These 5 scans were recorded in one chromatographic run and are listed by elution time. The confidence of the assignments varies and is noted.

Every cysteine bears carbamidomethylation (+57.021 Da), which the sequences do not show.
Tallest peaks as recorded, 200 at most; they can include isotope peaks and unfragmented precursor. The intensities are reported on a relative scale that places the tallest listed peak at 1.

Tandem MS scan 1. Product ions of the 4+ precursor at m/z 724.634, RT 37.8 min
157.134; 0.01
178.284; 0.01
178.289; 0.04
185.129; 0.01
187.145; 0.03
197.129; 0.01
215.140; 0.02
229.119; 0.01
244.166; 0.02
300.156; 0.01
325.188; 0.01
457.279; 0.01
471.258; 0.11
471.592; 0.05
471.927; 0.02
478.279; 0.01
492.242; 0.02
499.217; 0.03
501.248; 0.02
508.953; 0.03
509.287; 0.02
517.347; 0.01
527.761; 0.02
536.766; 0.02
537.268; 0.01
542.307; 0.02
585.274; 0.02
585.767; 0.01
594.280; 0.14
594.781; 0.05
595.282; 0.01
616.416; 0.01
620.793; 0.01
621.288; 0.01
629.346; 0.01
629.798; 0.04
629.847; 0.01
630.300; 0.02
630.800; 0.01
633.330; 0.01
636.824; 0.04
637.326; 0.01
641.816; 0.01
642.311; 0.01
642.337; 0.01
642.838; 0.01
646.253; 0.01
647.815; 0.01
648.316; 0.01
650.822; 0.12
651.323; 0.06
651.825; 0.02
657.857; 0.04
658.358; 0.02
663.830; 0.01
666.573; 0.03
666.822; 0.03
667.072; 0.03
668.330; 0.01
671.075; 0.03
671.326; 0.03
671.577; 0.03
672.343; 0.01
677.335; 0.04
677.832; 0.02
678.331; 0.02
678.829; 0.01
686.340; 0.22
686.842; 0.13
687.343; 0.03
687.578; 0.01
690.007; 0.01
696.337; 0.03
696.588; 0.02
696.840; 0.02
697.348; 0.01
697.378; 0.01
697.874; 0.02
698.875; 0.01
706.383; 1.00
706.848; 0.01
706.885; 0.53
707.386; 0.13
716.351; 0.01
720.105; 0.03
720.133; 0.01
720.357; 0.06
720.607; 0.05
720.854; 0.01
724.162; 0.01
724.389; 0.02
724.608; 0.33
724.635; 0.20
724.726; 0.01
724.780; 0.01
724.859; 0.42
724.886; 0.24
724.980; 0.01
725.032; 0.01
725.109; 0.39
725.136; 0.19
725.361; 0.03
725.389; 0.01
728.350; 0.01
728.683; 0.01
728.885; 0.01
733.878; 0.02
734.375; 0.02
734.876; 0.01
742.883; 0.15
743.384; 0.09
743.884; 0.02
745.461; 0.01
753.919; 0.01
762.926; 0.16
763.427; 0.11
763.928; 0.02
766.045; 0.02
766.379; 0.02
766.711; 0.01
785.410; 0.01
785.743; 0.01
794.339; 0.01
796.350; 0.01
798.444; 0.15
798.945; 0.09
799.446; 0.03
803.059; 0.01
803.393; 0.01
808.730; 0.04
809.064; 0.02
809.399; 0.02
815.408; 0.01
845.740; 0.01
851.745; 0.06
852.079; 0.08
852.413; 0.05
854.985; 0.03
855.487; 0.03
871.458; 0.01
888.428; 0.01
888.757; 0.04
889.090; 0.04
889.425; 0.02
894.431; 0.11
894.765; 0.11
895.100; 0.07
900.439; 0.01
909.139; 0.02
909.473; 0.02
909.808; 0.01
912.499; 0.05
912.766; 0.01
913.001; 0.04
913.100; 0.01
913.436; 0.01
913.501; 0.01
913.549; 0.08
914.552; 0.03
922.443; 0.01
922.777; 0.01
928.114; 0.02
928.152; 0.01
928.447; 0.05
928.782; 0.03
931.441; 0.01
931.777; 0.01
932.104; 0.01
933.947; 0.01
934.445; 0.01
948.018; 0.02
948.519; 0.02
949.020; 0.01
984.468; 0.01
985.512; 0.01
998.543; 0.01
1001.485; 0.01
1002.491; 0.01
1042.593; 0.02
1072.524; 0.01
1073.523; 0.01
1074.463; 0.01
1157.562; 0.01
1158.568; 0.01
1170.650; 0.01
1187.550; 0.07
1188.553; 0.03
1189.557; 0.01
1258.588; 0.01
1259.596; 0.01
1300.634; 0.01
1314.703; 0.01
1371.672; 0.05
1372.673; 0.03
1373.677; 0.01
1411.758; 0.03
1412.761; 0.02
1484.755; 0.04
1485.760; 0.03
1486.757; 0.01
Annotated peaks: [(517.347, "y4"), (616.416, "y5"), (745.461, "y6"), (913.549, "y8"), (457.279, "y8²⁺"), (1042.593, "y9"), (1170.650, "y10"), (629.346, "y11²⁺"), (1314.703, "y12"), (657.857, "y12²⁺"), (1411.758, "y13"), (706.383, "y13²⁺"), (471.258, "y13³⁺"), (762.926, "y14²⁺"), (508.953, "y14³⁺"), (798.444, "y15²⁺"), (854.985, "y16²⁺"), (912.499, "y17²⁺"), (948.018, "y18²⁺"), (998.543, "y19²⁺"), (785.410, "y22³⁺"), (909.139, "y25³⁺"), (928.152, "y26³⁺"), (542.307, "b5"), (900.439, "b8"), (1001.485, "b9"), (501.248, "b9²⁺"), (1072.524, "b10"), (536.766, "b10²⁺"), (1187.550, "b11"), (594.280, "b11²⁺"), (1300.634, "b12"), (650.822, "b12²⁺"), (1371.672, "b13"), (686.340, "b13²⁺"), (1484.755, "b14"), (742.883, "b14²⁺"), (697.378, "y13-H2O²⁺"), (697.874, "y13-NH3²⁺"), (753.919, "y14-H2O²⁺"), (984.468, "b9-NH3"), (492.242, "b9-H2O²⁺"), (527.761, "b10-H2O²⁺"), (585.274, "b11-H2O²⁺"), (585.767, "b11-NH3²⁺"), (641.816, "b12-H2O²⁺"), (677.335, "b13-H2O²⁺"), (733.878, "b14-H2O²⁺"), (720.133, "p-H2O⁴⁺"), (724.635, "p⁴⁺"), (157.134, "int LA-CO"), (185.129, "int LA"), (187.145, "int TL-CO"), (197.129, "int TL-H2O"), (215.140, "int TL"), (229.119, "int DL"), (300.156, "int ADL"), (499.217, "int PGSQE"), (646.253, "int PCTTAD"), (471.592, "y13³⁺ isotope"), (471.927, "y13³⁺ 2nd isotope"), (509.287, "y14³⁺ isotope"), (537.268, "b10²⁺ isotope"), (594.781, "b11²⁺ isotope"), (595.282, "b11²⁺ 2nd isotope"), (629.847, "y11²⁺ isotope"), (651.323, "b12²⁺ isotope"), (651.825, "b12²⁺ 2nd isotope"), (658.358, "y12²⁺ isotope"), (677.832, "b13-H2O²⁺ isotope"), (678.331, "b13-H2O²⁺ 2nd isotope"), (678.829, "b13-H2O²⁺ 3rd isotope"), (686.842, "b13²⁺ isotope"), (687.343, "b13²⁺ 2nd isotope"), (706.885, "y13²⁺ isotope"), (707.386, "y13²⁺ 2nd isotope"), (734.375, "b14-H2O²⁺ isotope"), (734.876, "b14-H2O²⁺ 2nd isotope"), (743.384, "b14²⁺ isotope"), (743.884, "b14²⁺ 2nd isotope"), (763.427, "y14²⁺ isotope"), (763.928, "y14²⁺ 2nd isotope"), (785.743, "y22³⁺ isotope"), (798.945, "y15²⁺ isotope"), (799.446, "y15²⁺ 2nd isotope"), (855.487, "y16²⁺ isotope"), (909.473, "y25³⁺ isotope"), (909.808, "y25³⁺ 2nd isotope"), (913.001, "y17²⁺ isotope"), (913.501, "y17²⁺ 2nd isotope"), (914.552, "y8 isotope"), (948.519, "y18²⁺ isotope"), (949.020, "y18²⁺ 2nd isotope"), (1002.491, "b9 isotope"), (1073.523, "b10 isotope"), (1188.553, "b11 isotope"), (1189.557, "b11 2nd isotope"), (1372.673, "b13 isotope"), (1373.677, "b13 2nd isotope"), (1412.761, "y13 isotope"), (1485.760, "b14 isotope"), (1486.757, "b14 2nd isotope")]
Putative IDs:
* LGNTRPCTTADLALPGSQEPAEVTLRK (prob. 99%)
Molecular formula: C122H207N37O42S | Calculated monoisotopic mass: 2894.4920 Da | Explained intensity: 59% | Protein: Anaerobic glycerol-3-phosphate dehydrogenase subunit A (glpA, P0A9C1) | Location: 373-399

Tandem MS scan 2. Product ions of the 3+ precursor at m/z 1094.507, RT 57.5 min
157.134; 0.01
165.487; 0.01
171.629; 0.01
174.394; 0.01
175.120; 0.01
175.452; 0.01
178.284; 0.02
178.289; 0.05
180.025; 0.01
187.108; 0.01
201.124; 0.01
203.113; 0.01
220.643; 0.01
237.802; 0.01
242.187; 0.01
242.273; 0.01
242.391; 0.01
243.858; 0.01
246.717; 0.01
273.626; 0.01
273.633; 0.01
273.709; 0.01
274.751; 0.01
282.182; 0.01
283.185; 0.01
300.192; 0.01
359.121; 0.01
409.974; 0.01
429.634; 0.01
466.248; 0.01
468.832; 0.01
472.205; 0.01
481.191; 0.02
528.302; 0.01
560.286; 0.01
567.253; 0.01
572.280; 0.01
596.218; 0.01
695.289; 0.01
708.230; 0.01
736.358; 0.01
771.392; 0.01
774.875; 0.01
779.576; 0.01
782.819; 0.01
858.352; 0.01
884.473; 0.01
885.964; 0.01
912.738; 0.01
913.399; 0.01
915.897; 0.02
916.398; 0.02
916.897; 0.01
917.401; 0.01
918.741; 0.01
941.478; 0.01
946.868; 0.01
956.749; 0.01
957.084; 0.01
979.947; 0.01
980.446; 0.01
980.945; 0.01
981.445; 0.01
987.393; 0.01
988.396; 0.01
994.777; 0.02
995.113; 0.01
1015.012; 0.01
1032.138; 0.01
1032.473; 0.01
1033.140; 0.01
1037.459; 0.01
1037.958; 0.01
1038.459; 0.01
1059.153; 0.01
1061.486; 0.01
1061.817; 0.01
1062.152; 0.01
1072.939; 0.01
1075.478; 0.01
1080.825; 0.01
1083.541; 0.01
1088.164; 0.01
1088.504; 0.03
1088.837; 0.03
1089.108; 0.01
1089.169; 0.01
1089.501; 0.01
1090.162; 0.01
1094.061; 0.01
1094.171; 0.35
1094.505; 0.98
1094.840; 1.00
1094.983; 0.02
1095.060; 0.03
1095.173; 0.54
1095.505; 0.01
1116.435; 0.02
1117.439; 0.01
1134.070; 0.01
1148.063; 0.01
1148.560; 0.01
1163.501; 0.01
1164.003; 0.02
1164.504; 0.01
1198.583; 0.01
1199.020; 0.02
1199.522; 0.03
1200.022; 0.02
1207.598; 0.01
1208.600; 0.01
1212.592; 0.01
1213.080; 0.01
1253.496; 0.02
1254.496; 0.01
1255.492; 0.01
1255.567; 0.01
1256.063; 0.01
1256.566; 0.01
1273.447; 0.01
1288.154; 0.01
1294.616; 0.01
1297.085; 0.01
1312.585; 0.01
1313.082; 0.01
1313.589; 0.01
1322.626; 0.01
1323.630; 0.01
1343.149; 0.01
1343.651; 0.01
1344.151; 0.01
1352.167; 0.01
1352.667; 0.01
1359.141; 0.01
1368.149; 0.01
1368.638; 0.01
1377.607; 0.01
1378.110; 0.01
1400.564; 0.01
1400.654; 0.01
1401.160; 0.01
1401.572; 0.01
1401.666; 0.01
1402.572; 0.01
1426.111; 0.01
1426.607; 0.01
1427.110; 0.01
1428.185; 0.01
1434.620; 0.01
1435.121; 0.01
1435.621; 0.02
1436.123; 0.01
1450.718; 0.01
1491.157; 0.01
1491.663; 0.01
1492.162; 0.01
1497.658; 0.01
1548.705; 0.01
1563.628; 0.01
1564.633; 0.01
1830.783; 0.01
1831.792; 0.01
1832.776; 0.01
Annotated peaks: [(175.120, "y1"), (782.819, "y11²⁺"), (1199.522, "y19²⁺"), (1256.063, "y20²⁺"), (1377.607, "y22²⁺"), (1491.663, "y24²⁺"), (994.777, "y24³⁺"), (1032.473, "y25³⁺"), (1061.486, "y26³⁺"), (187.108, "b2"), (300.192, "b3"), (528.302, "b5"), (771.392, "b7"), (884.473, "b8"), (1207.598, "b11"), (1322.626, "b12"), (1450.718, "b13"), (1343.149, "b23²⁺"), (1400.654, "b24²⁺"), (1426.111, "y23-H2O²⁺"), (282.182, "b3-H2O"), (1088.504, "p-H2O³⁺"), (1094.505, "p³⁺"), (359.121, "int DEN"), (472.205, "int LDEN"), (283.185, "b3-H2O isotope"), (995.113, "y24³⁺ isotope"), (1061.817, "y26³⁺ isotope"), (1062.152, "y26³⁺ 2nd isotope"), (1088.837, "p-H2O³⁺ isotope"), (1089.169, "p-H2O³⁺ 2nd isotope"), (1089.501, "p-H2O³⁺ 3rd isotope"), (1094.840, "p³⁺ isotope"), (1095.173, "p³⁺ 2nd isotope"), (1095.505, "p³⁺ 3rd isotope"), (1200.022, "y19²⁺ isotope"), (1208.600, "b11 isotope"), (1256.566, "y20²⁺ isotope"), (1323.630, "b12 isotope"), (1343.651, "b23²⁺ isotope"), (1344.151, "b23²⁺ 2nd isotope"), (1378.110, "y22²⁺ isotope"), (1401.160, "b24²⁺ isotope"), (1401.666, "b24²⁺ 2nd isotope"), (1426.607, "y23-H2O²⁺ isotope"), (1427.110, "y23-H2O²⁺ 2nd isotope"), (1492.162, "y24²⁺ isotope")]
Putative IDs:
* VSILDENIAHDDKPGLYFHEEYVDM(+15.99)CR (prob. 90%)
Molecular formula: C143H213N37O48S2 | Calculated monoisotopic mass: 3280.4805 Da | Explained intensity: 73% | Protein: Threonine--tRNA ligase (thrS, Q8XE27) | Location: 157-183

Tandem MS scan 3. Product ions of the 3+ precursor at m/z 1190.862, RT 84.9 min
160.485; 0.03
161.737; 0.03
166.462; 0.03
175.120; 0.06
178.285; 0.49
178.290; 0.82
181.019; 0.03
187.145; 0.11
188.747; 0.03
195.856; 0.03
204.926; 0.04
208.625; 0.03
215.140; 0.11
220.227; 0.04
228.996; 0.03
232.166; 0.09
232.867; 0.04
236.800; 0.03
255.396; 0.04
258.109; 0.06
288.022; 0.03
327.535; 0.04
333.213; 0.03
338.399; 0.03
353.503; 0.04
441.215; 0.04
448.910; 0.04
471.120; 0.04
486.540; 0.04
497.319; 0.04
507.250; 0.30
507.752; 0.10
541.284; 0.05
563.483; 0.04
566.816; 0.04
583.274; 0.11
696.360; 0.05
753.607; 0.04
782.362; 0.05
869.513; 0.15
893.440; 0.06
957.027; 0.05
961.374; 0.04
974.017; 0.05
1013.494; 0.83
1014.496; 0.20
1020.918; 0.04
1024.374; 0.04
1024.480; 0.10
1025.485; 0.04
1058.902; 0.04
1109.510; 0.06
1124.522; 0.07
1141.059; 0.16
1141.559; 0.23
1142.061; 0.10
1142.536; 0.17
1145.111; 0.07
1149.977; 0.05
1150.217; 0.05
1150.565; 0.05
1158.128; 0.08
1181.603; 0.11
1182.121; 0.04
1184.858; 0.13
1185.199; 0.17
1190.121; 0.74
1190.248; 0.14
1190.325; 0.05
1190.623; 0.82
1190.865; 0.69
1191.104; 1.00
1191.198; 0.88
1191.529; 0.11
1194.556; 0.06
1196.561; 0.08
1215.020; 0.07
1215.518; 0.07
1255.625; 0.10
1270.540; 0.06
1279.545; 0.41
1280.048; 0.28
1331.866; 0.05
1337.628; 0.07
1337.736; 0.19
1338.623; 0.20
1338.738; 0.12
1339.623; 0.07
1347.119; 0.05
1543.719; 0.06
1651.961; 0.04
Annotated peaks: [(175.120, "y1"), (1013.494, "y9"), (507.250, "y9²⁺"), (1142.536, "y10"), (1255.625, "y11"), (258.109, "b2"), (1020.918, "b16²⁺"), (1215.020, "b19²⁺"), (1279.545, "b20²⁺"), (1124.522, "y10-H2O"), (1149.977, "b18-NH3²⁺"), (1270.540, "b20-H2O²⁺"), (1184.858, "p-H2O³⁺"), (1190.865, "p³⁺"), (507.752, "y9²⁺ isotope"), (1014.496, "y9 isotope"), (1185.199, "p-H2O³⁺ isotope"), (1191.198, "p³⁺ isotope"), (1191.529, "p³⁺ 2nd isotope"), (1215.518, "b19²⁺ isotope"), (1280.048, "b20²⁺ isotope")]
Putative IDs:
* QEWQEENTLHEWDEGEFQLEPPLDTEEGR (prob. 60%)

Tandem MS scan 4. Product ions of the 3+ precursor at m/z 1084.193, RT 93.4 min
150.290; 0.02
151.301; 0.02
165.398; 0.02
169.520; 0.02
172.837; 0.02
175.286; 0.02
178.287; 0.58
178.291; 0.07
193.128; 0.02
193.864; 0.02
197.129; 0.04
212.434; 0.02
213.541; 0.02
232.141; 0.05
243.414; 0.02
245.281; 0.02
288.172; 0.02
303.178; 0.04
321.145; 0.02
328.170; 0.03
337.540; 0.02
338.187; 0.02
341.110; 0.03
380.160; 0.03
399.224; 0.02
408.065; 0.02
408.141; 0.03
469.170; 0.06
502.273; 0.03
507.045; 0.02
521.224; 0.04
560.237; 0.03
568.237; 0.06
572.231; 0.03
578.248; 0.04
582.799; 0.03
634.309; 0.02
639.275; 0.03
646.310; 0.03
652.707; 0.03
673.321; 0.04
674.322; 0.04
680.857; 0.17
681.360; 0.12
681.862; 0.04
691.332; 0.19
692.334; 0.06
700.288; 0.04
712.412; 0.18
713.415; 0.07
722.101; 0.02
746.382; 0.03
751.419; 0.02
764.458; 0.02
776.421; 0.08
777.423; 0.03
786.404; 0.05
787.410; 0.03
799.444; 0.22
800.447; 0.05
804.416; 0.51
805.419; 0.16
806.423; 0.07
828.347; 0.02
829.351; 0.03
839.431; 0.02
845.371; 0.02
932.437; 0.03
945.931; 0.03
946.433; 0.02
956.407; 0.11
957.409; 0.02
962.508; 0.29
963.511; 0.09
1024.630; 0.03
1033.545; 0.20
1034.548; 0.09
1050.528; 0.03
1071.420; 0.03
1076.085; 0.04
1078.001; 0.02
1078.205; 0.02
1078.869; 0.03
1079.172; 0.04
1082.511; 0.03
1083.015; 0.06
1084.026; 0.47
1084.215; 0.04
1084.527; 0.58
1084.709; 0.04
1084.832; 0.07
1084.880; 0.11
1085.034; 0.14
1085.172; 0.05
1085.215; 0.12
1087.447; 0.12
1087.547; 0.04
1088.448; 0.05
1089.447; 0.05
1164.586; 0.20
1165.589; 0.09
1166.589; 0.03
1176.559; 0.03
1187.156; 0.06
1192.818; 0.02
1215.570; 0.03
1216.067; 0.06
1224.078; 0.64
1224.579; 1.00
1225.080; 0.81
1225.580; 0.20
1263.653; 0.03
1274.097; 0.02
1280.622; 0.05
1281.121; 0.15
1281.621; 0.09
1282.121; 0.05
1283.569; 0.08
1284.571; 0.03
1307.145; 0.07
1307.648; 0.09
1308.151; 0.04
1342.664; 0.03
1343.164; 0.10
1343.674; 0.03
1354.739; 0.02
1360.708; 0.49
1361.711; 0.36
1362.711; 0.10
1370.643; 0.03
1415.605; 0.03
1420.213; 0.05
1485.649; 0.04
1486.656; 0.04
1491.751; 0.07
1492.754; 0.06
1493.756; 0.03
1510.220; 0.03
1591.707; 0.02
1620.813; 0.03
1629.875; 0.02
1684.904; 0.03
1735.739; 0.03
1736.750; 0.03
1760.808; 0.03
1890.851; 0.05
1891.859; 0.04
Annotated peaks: [(232.141, "y2"), (303.178, "y3"), (502.273, "y5"), (712.412, "y7"), (799.444, "y8"), (962.508, "y9"), (1033.545, "y10"), (1164.586, "y11"), (582.799, "y11²⁺"), (1263.653, "y12"), (1360.708, "y13"), (680.857, "y13²⁺"), (1491.751, "y14"), (746.382, "y14²⁺"), (1082.511, "y19²⁺"), (1224.078, "y21²⁺"), (1280.622, "y22²⁺"), (578.248, "b5"), (691.332, "b6"), (804.416, "b7"), (1087.547, "b9"), (1890.851, "b15"), (1215.570, "y21-NH3²⁺"), (560.237, "b5-H2O"), (673.321, "b6-H2O"), (786.404, "b7-H2O"), (776.421, "a7"), (197.129, "int PV"), (328.170, "int MPV"), (408.141, "int EYD"), (521.224, "int IEYD"), (572.231, "int PWCQ"), (700.288, "int PWCQQ"), (828.347, "int PWCQQQ"), (674.322, "b6-H2O isotope"), (681.360, "y13²⁺ isotope"), (681.862, "y13²⁺ 2nd isotope"), (692.334, "b6 isotope"), (713.415, "y7 isotope"), (777.423, "a7 isotope"), (787.410, "b7-H2O isotope"), (800.447, "y8 isotope"), (805.419, "b7 isotope"), (806.423, "b7 2nd isotope"), (963.511, "y9 isotope"), (1034.548, "y10 isotope"), (1083.015, "y19²⁺ isotope"), (1165.589, "y11 isotope"), (1166.589, "y11 2nd isotope"), (1216.067, "y21-NH3²⁺ isotope"), (1224.579, "y21²⁺ isotope"), (1225.080, "y21²⁺ 2nd isotope"), (1225.580, "y21²⁺ 3rd isotope"), (1281.121, "y22²⁺ isotope"), (1281.621, "y22²⁺ 2nd isotope"), (1282.121, "y22²⁺ 3rd isotope"), (1361.711, "y13 isotope"), (1362.711, "y13 2nd isotope"), (1492.754, "y14 isotope"), (1493.756, "y14 2nd isotope"), (1891.859, "b15 isotope")]
Putative IDs:
* GIEYDLLPWCQQQQMPVMAYSPLAQAGR (prob. 99%)
Molecular formula: C144H220N38O42S3 | Calculated monoisotopic mass: 3249.5409 Da | Explained intensity: 63% | Protein: Methylglyoxal reductase YeaE (yeaE, P76234) | Location: 174-201

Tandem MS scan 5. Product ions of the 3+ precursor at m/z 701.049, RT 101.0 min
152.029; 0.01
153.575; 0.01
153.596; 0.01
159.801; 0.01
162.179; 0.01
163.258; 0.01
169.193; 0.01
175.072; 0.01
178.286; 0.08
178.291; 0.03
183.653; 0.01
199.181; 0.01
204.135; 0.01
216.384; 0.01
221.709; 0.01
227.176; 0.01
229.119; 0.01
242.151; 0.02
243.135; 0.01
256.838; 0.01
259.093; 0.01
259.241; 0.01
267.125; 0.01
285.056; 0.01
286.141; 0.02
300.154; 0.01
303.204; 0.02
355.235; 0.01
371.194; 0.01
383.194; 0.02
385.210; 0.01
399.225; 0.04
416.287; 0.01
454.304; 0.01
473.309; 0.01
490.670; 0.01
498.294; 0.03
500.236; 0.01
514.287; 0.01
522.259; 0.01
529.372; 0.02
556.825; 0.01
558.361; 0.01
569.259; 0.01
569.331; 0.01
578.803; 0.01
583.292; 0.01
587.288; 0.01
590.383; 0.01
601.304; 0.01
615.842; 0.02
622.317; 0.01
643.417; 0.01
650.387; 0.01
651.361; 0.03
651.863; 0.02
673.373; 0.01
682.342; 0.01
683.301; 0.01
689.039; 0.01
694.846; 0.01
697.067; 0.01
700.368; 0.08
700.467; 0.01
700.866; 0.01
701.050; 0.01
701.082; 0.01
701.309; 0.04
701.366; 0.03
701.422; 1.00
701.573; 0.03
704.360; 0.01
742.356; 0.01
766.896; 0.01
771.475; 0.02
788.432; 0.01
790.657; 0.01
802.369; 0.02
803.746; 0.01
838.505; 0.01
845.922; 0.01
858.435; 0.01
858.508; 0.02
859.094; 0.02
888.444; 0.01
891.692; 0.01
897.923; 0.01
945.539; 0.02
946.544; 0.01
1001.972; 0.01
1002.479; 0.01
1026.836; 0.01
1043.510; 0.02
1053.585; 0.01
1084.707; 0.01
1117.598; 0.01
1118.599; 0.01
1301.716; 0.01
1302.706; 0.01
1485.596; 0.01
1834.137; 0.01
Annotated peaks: [(473.309, "y5"), (643.417, "y7"), (771.475, "y9"), (858.508, "y10"), (945.539, "y11"), (650.387, "y15²⁺"), (802.369, "b7"), (1043.510, "b10"), (701.050, "p³⁺"), (946.544, "y11 isotope")]
Putative IDs:
* LMEEEGILAGISSGAAVAAALK (prob. 90%)
Molecular formula: C91H157N23O31S | Calculated monoisotopic mass: 2100.1137 Da | Explained intensity: 6% | Protein: Cysteine synthase A (cysK, P0ABK6) | Location: 262-283

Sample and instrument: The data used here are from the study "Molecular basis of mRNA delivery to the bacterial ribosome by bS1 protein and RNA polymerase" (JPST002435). Sample origin: Escherichia coli. Cleaved with trypsin. The mass spectrometer used was Orbitrap Fusion Lumos, with HCD as the fragmentation method.